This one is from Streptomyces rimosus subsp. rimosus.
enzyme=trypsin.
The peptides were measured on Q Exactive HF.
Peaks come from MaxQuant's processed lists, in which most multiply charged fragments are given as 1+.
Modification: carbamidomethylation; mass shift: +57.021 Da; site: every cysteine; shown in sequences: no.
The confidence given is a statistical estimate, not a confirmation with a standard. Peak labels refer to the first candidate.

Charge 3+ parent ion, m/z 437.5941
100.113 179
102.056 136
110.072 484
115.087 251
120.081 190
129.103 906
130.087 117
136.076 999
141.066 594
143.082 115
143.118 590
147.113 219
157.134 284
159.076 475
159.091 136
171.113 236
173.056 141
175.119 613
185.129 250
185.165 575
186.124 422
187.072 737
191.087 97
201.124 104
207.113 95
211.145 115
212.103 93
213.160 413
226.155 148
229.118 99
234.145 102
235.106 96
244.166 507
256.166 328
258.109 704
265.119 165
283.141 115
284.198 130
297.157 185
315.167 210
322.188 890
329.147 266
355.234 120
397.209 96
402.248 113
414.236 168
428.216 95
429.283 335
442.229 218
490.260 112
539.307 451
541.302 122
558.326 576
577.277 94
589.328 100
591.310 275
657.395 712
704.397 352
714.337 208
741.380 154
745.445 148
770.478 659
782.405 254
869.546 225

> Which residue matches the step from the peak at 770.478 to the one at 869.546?
Between the peaks lies a gap of 99.068, matching valine (V), for which the residue mass is 99.068.

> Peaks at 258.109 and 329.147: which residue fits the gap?
The gap amounts to 71.038; the matching residue is alanine (A) at residue mass 71.037.

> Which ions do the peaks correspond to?
| m/z | ion |
|---|---|
| 147.113 | y1 +K |
| 244.166 | y2 +P |
| 429.283 | y4 +GK |
| 558.326 | y5 +E |
| 657.395 | y6 +V |
| 770.478 | y7 +L |
| 869.546 | y8 +V |
| 187.072 | b2 +AD |
| 258.109 | b3 +A |
| 329.147 | b4 +A |
| 442.229 | b5 +I |
| 541.302 | b6 +V |
| 129.103 | y1-18 |
| 130.087 | y1-17 |
| 226.155 | y2-18 |
| 355.234 | y3-17 |
| 159.076 | a2 |
| 414.236 | a5 |
| 256.166 | int. AAI |
| 284.198 | int. AIV |
| 297.157 | int. EGK-18 |
| 315.167 | int. EGK |
| 102.056 | immonium E |

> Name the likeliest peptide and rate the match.
* ADAAIVLVEGKPK (firm, 99%)

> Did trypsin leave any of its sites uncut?
It has none.

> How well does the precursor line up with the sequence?
Theory gives m/z 437.5941; the error is then -0.1 ppm.